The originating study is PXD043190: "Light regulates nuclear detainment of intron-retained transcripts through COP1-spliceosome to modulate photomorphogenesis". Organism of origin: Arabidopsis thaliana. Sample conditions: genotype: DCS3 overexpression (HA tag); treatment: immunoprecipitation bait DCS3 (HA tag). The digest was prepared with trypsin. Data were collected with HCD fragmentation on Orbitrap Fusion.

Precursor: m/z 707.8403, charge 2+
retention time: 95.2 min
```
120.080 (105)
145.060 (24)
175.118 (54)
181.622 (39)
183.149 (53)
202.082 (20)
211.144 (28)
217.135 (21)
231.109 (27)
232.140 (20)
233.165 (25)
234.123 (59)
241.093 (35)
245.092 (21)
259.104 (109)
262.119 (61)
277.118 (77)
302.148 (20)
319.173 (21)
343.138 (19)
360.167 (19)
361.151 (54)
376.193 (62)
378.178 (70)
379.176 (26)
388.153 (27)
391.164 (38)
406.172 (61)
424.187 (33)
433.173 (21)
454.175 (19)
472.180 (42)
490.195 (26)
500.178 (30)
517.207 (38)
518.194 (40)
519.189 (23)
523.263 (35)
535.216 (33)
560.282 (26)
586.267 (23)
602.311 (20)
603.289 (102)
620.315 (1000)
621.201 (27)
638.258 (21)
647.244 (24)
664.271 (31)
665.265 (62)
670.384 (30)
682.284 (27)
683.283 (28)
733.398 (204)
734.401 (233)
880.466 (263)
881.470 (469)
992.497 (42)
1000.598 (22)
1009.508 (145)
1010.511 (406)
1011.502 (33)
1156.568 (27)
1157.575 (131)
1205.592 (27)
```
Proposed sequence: GSNFEFIPFGSGR, near certain, 99%
Modified residues: none; Elemental formula: C65H91N17O19; Mass error: -1.2 ppm; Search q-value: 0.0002
Fragment annotation: y1 +R 175.118, y2 +G 232.140, y3 +S 319.173, y4 +G 376.193, y5 +F 523.263, y6 +P 620.315, y7 +I 733.398, y8 +F 880.466, y9 +E 1009.508, y10 +F 1156.568, b2 +GS 145.060, b3 +N 259.104, b4 +F 406.172, b5 +E 535.216, b6 +F 682.284, y3-17 302.148, y6-17 603.289, b3-18 241.093, b5-18 517.207, b6-18 664.271, a3 231.109, a4 378.178, internal-IP-28 183.149, internal-SN 202.082, internal-IP 211.144, internal-NF-28 234.123, internal-NF 262.119, internal-FE 277.118, internal-NFE 391.164, internal-FEF 424.187, imm. F 120.080